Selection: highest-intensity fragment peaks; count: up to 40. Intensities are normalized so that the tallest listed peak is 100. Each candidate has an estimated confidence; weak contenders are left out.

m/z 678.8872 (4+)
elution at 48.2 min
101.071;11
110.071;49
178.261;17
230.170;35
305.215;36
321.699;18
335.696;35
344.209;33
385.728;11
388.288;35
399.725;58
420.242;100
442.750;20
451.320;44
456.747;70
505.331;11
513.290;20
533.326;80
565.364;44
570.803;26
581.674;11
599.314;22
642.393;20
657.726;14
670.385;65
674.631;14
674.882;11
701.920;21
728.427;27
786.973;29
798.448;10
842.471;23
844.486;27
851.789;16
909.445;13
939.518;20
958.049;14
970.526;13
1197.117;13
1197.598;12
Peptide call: [TMTpro]-DLHQNLDGLK[TMTpro]QNYNK[TMTpro]
ID confidence: firm
Modified residues: a TMTpro tag on the N-terminus, a TMTpro tag on K10 and a TMTpro tag on K15 | Matched intensity: 78% | Backbone bonds with an ion: 14 of 14 | Taxon: Mus musculus | Precursor neutral mass: 2711.520 Da | Order not fixed by the main ion series: none
Fragment ions: [(101.071, "Imm-Q"), (110.071, "Imm-H"), (305.215, "cleaved tag"), (335.696, "b3++"), (399.725, "b4++"), (420.242, "b1+"), (451.320, "y1+"), (456.747, "b5++"), (505.331, "a2+"), (513.290, "b6++"), (533.326, "b2+"), (565.364, "y2+"), (570.803, "b7++"), (581.674, "b10+++"), (599.314, "b8++"), (642.393, "a3+"), (670.385, "b3+"), (674.631, "precursor-NH3++++"), (674.882, "precursor-NH3++++ isotope"), (701.920, "y6++"), (728.427, "y3+"), (786.973, "y8++"), (798.448, "b4+"), (842.471, "y4+"), (844.486, "y9++"), (958.049, "y11++"), (970.526, "y5+")]

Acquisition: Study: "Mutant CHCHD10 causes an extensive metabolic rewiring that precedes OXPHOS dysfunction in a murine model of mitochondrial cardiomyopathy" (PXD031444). Organism: Mus musculus. Conditions of this sample: material: heart. Digestion was done with trypsin. Instrument: Orbitrap Fusion Lumos (fragmentation by HCD).